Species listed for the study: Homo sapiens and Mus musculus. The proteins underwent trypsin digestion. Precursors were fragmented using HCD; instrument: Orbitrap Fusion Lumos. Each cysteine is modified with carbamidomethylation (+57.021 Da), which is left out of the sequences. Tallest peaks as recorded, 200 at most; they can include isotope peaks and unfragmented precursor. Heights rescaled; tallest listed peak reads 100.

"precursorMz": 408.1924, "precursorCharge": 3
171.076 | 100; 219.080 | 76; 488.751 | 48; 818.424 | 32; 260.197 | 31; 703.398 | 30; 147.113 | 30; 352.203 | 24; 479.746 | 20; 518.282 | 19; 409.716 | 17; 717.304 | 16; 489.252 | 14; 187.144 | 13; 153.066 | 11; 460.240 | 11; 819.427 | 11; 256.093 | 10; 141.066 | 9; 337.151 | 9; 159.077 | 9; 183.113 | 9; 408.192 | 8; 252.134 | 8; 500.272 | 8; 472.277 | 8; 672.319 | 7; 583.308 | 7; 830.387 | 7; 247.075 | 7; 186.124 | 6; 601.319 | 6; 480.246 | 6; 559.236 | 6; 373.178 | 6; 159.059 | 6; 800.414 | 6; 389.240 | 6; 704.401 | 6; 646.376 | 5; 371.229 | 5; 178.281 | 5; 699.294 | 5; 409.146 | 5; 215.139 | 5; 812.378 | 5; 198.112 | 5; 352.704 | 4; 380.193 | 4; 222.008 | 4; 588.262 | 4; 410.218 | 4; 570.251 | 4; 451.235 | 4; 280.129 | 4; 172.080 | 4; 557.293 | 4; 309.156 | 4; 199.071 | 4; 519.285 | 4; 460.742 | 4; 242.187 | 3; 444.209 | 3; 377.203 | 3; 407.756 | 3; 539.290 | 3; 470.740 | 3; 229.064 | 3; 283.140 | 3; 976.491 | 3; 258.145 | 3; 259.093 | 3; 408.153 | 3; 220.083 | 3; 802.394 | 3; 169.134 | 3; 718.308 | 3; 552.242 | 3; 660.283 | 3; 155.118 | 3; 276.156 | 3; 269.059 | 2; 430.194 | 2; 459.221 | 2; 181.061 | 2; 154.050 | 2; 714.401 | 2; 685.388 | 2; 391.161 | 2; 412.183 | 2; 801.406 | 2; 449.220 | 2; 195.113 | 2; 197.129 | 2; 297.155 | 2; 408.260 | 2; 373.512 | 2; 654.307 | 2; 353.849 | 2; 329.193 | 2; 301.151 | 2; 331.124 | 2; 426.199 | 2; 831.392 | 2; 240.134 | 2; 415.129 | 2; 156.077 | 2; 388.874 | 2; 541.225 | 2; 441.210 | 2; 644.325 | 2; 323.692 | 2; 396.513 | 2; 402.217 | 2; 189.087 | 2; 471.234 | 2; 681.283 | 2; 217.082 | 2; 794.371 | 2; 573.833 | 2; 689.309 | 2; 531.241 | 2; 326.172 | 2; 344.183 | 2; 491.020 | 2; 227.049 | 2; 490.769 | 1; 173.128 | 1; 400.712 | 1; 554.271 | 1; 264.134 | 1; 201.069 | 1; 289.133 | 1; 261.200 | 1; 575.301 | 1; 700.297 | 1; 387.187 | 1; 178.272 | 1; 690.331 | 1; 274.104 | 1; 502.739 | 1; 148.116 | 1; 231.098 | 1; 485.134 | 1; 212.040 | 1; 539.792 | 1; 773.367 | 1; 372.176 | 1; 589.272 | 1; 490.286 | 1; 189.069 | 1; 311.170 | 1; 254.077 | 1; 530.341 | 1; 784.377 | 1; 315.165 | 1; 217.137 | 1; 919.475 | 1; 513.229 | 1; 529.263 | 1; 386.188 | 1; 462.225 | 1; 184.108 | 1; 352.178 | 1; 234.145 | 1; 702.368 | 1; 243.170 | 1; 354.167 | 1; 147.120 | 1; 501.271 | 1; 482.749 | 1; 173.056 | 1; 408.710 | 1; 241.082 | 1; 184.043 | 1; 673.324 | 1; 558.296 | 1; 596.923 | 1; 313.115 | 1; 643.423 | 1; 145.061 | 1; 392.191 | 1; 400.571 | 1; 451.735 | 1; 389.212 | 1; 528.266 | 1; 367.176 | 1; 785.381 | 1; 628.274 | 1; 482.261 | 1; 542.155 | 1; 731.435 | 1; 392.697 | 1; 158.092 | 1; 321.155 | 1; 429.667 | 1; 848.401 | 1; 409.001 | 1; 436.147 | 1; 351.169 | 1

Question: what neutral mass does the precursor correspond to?
With 1.00728 as the proton mass, (m/z − 1.00728) × 3 = 1221.555 Da.

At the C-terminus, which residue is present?
That is lysine (K).

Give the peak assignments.
147.113 (y1 +K); 260.197 (y2 +L); 389.240 (y3 +E); 518.282 (y4 +E); 646.376 (y5 +K); 323.692 (y5(2+)); 703.398 (y6 +G); 352.203 (y6(2+)); 818.424 (y7 +D); 919.475 (y8 +T); 460.240 (y8(2+)); 976.491 (y9 +G); 488.751 (y9(2+)); 326.172 (y9(3+)); 554.271 (y10(2+) +M); 247.075 (b2 +DM); 242.187 (y2-H2O); 243.170 (y2-NH3); 371.229 (y3-H2O); 500.272 (y4-H2O); 685.388 (y6-H2O); 800.414 (y7-H2O); 801.406 (y7-NH3); 400.712 (y7-H2O(2+)); 451.235 (y8-H2O(2+)); 479.746 (y9-H2O(2+)); 229.064 (b2-H2O); 219.080 (a2); 408.192 (parent(3+)); 141.066 (GT-H2O internal); 145.061 (DG-CO internal); 159.077 (GT internal); 173.056 (DG internal); 186.124 (GK internal); 189.069 (MG internal); 189.087 (TD-CO internal); 199.071 (TD-H2O internal); 217.082 (TD internal); 231.098 (EE-CO internal); 240.134 (KE-H2O internal); 241.082 (EE-H2O internal); 256.093 (GTD-H2O internal); 258.145 (KE internal); 259.093 (EE internal); 274.104 (GTD internal); 297.155 (GKE-H2O internal); 301.151 (DGK internal); 315.165 (GKE internal); 331.124 (GTDG internal); 354.167 (EEL-H2O internal); 372.176 (EEL internal); 387.187 (KEE internal); 430.194 (DGKE internal); 444.209 (GKEE internal); 148.116 (y1 isotope); 220.083 (a2 isotope); 261.200 (y2 isotope); 352.704 (y6(2+) isotope); 451.735 (y8-H2O(2+) isotope); 460.742 (y8(2+) isotope); 480.246 (y9-H2O(2+) isotope); 489.252 (y9(2+) isotope); 501.271 (y4-H2O isotope); 519.285 (y4 isotope); 704.401 (y6 isotope); 819.427 (y7 isotope)

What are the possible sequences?
1) DMGTDGKEELK - high, 99%